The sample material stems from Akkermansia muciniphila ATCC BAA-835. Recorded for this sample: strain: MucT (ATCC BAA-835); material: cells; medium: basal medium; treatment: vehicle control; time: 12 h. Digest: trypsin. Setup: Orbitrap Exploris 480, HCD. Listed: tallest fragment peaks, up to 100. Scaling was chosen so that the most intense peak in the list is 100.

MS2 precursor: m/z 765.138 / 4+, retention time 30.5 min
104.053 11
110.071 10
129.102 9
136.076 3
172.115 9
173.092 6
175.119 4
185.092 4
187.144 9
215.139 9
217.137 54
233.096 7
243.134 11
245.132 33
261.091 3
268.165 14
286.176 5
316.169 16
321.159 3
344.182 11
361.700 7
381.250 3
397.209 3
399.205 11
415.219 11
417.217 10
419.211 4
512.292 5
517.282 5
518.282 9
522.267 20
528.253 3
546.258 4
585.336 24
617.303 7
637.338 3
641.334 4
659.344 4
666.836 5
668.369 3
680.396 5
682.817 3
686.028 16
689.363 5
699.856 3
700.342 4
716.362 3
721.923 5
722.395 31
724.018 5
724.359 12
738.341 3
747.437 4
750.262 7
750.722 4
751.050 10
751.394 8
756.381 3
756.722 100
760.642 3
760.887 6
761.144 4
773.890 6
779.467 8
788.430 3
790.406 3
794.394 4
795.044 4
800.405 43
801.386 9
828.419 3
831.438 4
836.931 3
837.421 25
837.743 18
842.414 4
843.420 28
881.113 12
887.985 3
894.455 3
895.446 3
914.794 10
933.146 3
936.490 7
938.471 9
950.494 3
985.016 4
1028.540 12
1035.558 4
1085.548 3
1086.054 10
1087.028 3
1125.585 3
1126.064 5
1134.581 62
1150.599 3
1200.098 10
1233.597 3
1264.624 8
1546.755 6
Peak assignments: y_1 175.119, y_5 585.336, y_6 722.395, y_6²⁺ 361.700, y_7 837.421, y_7²⁺ 419.211, y_8 936.490, y_9 1035.558, y_9²⁺ 518.282, y_15²⁺ 831.438, y_16²⁺ 887.985, y_18²⁺ 985.016, y_19²⁺ 1028.540, y_19³⁺ 686.028, y_20²⁺ 1086.054, y_21²⁺ 1134.581, y_21³⁺ 756.722, y_22²⁺ 1200.098, y_22³⁺ 800.405, y_23²⁺ 1264.624, y_23³⁺ 843.420, y_24³⁺ 881.113, y_25³⁺ 914.794, y_26³⁺ 938.471, b_2 245.132, b_3 316.169, b_4 417.217, b_6 659.344, y_21-NH3²⁺ 1126.064, b_4-H2O 399.205, b_5-H2O 512.292, b_6-H2O 641.334, a_2 217.137, prec-H2O⁴⁺ 760.642, prec-NH3⁴⁺ 760.887, internal AT 173.092, internal TL-CO 187.144, internal TL 215.139, internal EM-CO 233.096, internal LE 243.134, internal EM 261.091, internal LAT-H2O 268.165, internal LAT 286.176, internal TLE 344.182, internal ATLE 415.219, imm(M) 104.053, imm(H) 110.071, prec-NH3⁴⁺ M+1 761.144
Proposed peptide: MLATLEMPDSGHIRLNGADVVDHPELAR
Assignment confidence: 0.99
PTMs: none
Formula: C130H213N39O42S2
Calculated mass: 3056.5172 Da
Cleavages seen: 17 of 27
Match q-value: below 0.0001
Organism: Akkermansia muciniphila
Residues the ladder does not order: M1-L2, G11-H12, R14-D19, P24-A27